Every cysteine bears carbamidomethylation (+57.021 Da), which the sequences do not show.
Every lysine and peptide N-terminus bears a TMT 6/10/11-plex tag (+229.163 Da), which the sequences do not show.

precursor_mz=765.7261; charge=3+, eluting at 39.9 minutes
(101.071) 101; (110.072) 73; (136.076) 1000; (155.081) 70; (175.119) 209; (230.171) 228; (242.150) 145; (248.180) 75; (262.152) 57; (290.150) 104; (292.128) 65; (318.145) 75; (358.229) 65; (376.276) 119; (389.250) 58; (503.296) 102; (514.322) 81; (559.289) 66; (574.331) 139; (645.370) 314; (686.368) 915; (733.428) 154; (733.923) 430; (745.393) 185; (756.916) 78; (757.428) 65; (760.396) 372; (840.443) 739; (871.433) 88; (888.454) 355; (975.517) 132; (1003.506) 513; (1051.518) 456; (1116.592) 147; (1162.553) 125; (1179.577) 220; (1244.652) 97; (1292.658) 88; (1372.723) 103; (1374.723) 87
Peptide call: QGVGDPGYLQYQDAANTLR
Reliability: very strong
Modifications: only the fixed ones | Elemental formula: C97[13C]4H156N27[15N]O33 | Cleavages seen: 14 of 18 | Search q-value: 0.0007 | Protein's organism: Rattus norvegicus | Precursor neutral mass: 2294.156 Da | Specificity: one end was not made by the enzyme | Residues the ladder does not order: G2-V3, G4-D5, P6-G7, T17-L18
Fragment matches:
175.12	y1
389.25	y3
503.30	y4
574.33	y5
645.37	y6
760.40	y7
888.45	y8
1051.52	y9
1179.58	y10
1292.66	y11
358.23	b1
514.32	b3
686.37	b5
840.44	b7
1003.51	b8
1116.59	b9
1244.65	b10
871.43	y8-NH3
1162.55	y10-NH3
975.52	a8
155.08	internal-PG
242.15	internal-LQ
292.13	internal-QY
318.15	internal-PGY
559.29	internal-PGYLQ
101.07	imm. Q
136.08	imm. Y
230.17	cleaved tag

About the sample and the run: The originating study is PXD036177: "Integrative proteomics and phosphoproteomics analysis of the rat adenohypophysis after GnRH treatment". Sample species: Rattus norvegicus. Conditions of this sample: material: adenohypophysis; multiplexed conditions: negative control and GnRH (gonadorelin) treated. Digested with trypsin. Instrument: Q Exactive HF; fragmentation: HCD.